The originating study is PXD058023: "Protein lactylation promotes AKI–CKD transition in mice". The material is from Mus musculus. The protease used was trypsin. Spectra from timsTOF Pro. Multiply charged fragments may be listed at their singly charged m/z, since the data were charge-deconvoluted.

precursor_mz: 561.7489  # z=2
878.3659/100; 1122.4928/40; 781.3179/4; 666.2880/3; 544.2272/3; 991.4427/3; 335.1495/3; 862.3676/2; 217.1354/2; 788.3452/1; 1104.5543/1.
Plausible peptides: unidentified
Observed mass: 1121.483 Da